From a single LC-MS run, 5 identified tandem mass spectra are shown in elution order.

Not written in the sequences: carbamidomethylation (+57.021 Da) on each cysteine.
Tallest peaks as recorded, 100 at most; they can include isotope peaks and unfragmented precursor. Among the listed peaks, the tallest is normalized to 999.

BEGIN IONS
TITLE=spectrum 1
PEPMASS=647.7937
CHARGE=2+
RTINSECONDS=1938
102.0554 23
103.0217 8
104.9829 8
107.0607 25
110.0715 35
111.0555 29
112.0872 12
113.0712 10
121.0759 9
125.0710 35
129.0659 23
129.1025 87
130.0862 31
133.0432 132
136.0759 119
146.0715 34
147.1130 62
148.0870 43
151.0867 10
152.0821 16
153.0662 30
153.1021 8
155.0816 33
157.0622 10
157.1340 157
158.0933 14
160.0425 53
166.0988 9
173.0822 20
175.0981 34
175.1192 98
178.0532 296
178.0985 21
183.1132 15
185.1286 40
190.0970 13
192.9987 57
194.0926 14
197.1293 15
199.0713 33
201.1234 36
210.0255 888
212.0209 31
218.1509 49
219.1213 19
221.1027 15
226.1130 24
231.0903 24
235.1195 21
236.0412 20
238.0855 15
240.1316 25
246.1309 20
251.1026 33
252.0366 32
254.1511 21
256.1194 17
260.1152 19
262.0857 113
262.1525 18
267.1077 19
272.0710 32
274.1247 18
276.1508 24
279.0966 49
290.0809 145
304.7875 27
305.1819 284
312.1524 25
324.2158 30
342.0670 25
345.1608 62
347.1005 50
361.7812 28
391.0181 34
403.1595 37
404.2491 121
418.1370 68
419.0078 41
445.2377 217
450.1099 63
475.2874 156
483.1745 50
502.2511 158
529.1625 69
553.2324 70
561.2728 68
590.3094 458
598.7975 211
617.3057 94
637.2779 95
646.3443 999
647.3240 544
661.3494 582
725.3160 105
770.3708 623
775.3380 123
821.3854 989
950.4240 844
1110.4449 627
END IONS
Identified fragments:
y1	147.1130
y2	218.1509
y3	305.1819
y4	404.2491
y5	475.2874
y6	590.3094
y7	661.3494
y8	821.3854
y9	950.4240
y10	1110.4449
b2	185.1286
b3	345.1608
y1-H2O	129.1025
y1-NH3	130.0862
y2-NH3	201.1234
a2	157.1340
int. CE-CO	262.0857
int. CE-H2O	272.0710
int. CE	290.0809
int. CAD	347.1005
int. CADA	418.1370
int. CEC	450.1099
Imm-E	102.0554
Imm-C(cam)	133.0432
Peptide call: ALCECADAVSAK, secure, 99%
Molecular formula: C51H87N15O20S2
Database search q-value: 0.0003
Protein match: Amino acid transporter transmembrane domain-containing protein (CHLRE_03g168550v5, A8IF06)

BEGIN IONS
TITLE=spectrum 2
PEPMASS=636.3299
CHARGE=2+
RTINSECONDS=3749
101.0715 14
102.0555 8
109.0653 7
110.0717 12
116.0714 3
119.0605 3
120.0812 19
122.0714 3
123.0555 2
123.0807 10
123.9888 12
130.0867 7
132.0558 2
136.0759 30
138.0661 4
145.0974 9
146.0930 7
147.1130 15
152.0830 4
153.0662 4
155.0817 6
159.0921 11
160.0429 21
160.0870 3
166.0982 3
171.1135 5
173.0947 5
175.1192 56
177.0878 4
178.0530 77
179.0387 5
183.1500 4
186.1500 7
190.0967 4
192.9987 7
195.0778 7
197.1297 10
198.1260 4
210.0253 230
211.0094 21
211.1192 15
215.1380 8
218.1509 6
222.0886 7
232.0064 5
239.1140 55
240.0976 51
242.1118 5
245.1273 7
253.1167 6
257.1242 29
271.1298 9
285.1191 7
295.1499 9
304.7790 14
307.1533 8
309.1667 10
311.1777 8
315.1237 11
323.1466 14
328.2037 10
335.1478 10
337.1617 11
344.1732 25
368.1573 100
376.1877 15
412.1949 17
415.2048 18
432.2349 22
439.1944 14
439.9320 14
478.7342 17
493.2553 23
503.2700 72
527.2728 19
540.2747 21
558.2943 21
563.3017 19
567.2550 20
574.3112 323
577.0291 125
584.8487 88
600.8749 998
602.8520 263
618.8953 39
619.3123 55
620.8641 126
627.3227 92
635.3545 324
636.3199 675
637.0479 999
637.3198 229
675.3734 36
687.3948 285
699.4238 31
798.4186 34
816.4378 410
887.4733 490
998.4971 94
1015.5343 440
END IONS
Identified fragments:
y1	175.1192
y3	432.2349
y4	503.2700
y5	574.3112
y6	687.3948
y7	816.4378
y8	887.4733
y9	1015.5343
b2	257.1242
y2-NH3	344.1732
y3-NH3	415.2048
y9-NH3	998.4971
b2-H2O	239.1140
b2-NH3	240.0976
b3-NH3	368.1573
b4-NH3	439.1944
b5-H2O	567.2550
a1	101.0715
prec-H2O++	627.3227
Imm-E	102.0555
Imm-W	159.0921
Peptide call: QQQAELAAAWR, secure, 99%
Molecular formula: C55H86N18O17
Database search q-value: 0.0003
Protein match: Endonuclease/exonuclease/phosphatase domain-containing protein (CHLRE_17g733950v5, A0A2K3CR77)

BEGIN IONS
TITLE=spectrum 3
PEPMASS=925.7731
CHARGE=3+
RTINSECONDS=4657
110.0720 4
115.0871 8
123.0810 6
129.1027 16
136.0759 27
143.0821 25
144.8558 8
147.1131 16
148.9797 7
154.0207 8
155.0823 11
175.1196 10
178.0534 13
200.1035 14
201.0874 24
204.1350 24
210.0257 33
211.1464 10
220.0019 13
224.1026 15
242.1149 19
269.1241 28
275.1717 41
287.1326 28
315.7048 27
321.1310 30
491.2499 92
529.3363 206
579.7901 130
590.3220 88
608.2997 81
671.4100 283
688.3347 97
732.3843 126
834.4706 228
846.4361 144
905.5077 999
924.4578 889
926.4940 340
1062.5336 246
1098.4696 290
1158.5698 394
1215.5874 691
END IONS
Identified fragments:
y1	147.1131
y2	204.1350
y3	275.1717
y5	491.2499
y6	590.3220
y8	732.3843
y9	846.4361
y13	1158.5698
y13++	579.7901
y14	1215.5874
y14++	608.2997
b2	143.0821
b3	200.1035
b4	287.1326
y1-H2O	129.1027
b4-H2O	269.1241
b12-H2O	1098.4696
a2	115.0871
int. GP	155.0823
int. PL	211.1464
int. GPS-H2O	224.1026
int. GPS	242.1149
Imm-H	110.0720
Imm-Y	136.0759
Peptide call: AAGSADGNTFHSPLYAGPSAGNAAVTDAGK, probable, 90%
Molecular formula: C118H179N35O43
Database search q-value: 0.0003
Protein match: AB hydrolase-1 domain-containing protein (CHLRE_12g532200v5, A0A2K3D4X5)

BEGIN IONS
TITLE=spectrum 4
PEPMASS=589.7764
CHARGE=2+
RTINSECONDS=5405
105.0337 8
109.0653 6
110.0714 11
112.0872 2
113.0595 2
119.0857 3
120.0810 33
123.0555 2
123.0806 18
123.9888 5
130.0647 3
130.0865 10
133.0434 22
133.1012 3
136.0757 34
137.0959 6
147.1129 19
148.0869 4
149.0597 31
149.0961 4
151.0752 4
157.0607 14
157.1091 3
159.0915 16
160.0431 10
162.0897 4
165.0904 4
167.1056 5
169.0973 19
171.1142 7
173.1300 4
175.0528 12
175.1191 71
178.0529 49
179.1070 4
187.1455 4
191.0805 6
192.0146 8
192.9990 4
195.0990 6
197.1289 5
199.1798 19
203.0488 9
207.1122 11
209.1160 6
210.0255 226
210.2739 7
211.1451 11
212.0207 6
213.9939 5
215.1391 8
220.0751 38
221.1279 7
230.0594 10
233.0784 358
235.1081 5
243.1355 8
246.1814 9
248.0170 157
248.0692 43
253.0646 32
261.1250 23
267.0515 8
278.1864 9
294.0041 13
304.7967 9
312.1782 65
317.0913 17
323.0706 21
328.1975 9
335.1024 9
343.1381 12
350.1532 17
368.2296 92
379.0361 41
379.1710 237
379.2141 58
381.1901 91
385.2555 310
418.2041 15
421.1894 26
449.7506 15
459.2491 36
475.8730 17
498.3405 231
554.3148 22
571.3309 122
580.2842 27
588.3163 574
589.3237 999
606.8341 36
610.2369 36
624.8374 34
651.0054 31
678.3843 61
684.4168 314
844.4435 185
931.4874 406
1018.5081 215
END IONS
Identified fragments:
y1	175.1191
y3	385.2555
y4	498.3405
y5	684.4168
y6	844.4435
y7	931.4874
y8	1018.5081
b2	248.0692
b3	335.1024
y1-H2O	157.1091
y3-NH3	368.2296
b2-H2O	230.0594
b3-H2O	317.0913
a1	133.0434
a2	220.0751
int. LP	211.1451
Imm-R-NH3	112.0872
Imm-W	159.0915
Peptide call: CSSCWLPLR, secure, 99%
Molecular formula: C50H79N15O14S2
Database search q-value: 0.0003
Protein match: RING-type domain-containing protein (CHLRE_06g305550v5, A0A2K3DRB1)

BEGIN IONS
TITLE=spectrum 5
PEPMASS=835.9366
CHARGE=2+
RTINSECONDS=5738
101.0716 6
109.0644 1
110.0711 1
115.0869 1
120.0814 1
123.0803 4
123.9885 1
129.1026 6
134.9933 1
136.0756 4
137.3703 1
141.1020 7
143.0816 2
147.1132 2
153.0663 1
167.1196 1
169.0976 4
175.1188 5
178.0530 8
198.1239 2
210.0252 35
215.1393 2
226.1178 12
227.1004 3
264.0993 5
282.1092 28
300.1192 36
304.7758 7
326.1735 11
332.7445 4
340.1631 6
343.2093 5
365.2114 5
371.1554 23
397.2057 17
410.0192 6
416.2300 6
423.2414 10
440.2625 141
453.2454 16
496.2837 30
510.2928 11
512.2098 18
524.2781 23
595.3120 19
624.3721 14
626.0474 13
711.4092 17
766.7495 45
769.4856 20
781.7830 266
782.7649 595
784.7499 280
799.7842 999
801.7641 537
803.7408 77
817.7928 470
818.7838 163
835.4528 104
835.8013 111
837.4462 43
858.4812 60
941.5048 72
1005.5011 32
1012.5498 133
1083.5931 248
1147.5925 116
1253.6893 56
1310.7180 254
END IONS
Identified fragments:
y1	175.1188
y3	343.2093
y4	440.2625
y6	624.3721
y7	711.4092
y8	858.4812
y9	1005.5011
y11	1147.5925
b2	169.0976
b6	524.2781
b7	595.3120
y3-NH3	326.1735
y4-NH3	423.2414
y10-CH4SO	1012.5498
y13-CH4SO	1253.6893
y14-CH4SO	1310.7180
a2	141.1020
a6	496.2837
Imm-Q	101.0716
Imm-F	120.0814
Peptide call: APQGGIAAM[Oxidation]FSALPPAR, probable, 90%
Molecular formula: C74H119N21O21S
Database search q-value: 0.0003
Protein match: ABC transporter domain-containing protein (CHLRE_15g637761v5, A0A2K3CWL4)

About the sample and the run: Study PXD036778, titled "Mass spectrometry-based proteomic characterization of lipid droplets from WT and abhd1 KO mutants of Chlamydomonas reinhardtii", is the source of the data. This one is from Chlamydomonas reinhardtii. Lipid droplets were isolated from nitrogen-starved Chlamydomonas reinhardtii wild type and two abhd1 insertional knockout mutants. Label-free proteomics compares the LD protein composition between the mutants and wild type, with three replicates each. Lipid droplets isolated by sucrose gradient flotation from French-press lysed N-starved cells, detergent and salt washed, trypsin digested, nanoLC-MS/MS on Q Exactive HF, label-free. Sample conditions: material: isolated lipid droplets; treatment: nitrogen starvation; genotype: abhd1-1 knockout. Peptides were produced with trypsin as the protease. Measured on Q Exactive HF.